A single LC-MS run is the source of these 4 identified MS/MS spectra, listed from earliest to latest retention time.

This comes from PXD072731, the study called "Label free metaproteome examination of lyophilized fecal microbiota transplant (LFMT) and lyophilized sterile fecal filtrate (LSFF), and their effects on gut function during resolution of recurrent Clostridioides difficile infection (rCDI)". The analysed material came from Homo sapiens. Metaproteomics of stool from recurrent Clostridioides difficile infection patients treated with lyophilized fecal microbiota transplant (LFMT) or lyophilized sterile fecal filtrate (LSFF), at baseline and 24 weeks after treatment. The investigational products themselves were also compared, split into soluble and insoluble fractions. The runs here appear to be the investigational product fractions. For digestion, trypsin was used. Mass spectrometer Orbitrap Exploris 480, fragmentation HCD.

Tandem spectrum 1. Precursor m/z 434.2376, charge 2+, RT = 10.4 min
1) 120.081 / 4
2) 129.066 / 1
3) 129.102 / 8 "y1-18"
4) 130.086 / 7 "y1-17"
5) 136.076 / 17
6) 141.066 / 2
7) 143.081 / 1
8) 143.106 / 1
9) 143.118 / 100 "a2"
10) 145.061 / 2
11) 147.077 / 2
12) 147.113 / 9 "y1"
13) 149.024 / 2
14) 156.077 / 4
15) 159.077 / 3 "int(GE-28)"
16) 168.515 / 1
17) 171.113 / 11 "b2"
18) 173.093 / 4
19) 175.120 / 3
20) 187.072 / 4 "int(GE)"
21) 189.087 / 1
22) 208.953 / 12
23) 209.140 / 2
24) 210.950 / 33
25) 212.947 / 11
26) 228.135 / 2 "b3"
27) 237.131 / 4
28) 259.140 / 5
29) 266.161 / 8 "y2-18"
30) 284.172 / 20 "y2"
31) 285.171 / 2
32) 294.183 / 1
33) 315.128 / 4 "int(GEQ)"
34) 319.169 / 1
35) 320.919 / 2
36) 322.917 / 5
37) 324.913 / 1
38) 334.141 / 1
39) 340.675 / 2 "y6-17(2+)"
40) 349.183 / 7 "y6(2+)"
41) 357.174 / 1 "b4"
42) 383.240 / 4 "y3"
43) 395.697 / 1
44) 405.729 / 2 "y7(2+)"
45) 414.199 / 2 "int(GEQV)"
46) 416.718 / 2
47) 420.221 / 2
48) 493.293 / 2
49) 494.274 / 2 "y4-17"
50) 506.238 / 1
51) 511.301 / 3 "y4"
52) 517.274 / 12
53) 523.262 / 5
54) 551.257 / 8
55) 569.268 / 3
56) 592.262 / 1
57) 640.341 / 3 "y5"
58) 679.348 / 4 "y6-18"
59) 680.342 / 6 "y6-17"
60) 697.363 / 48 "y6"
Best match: GIGEQVHK, very high

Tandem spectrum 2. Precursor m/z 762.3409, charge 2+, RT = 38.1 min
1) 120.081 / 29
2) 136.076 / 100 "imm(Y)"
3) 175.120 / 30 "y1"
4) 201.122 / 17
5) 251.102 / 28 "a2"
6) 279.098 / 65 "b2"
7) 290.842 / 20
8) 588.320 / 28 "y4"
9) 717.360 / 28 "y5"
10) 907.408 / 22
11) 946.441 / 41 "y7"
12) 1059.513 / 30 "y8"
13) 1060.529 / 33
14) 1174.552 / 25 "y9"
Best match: YDADLNDEWVQR, very high

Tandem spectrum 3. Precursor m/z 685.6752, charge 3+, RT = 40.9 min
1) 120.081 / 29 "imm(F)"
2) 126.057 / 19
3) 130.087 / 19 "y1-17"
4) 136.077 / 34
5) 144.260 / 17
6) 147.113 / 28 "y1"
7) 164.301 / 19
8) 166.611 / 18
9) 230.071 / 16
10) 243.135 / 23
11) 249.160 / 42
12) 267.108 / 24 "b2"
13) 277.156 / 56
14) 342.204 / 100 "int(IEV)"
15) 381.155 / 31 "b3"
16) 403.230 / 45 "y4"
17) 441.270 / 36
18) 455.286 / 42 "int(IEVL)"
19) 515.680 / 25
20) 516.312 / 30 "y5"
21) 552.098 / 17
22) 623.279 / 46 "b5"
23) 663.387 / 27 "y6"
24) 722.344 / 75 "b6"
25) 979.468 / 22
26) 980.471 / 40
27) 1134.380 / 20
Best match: EHNIEVLEGNEQFINAAK, high

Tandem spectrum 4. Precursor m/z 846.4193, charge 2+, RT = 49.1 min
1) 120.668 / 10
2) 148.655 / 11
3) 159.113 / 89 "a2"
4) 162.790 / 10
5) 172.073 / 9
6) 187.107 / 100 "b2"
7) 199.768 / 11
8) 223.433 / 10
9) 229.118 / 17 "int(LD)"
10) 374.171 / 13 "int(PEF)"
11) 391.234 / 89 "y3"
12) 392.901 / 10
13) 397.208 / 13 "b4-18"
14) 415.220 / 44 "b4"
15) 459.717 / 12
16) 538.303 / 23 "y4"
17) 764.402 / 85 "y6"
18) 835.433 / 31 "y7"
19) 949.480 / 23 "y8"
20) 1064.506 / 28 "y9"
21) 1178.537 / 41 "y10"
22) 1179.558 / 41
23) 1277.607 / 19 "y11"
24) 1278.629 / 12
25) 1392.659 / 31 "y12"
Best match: SVLDVNDNAPEFPFK, very high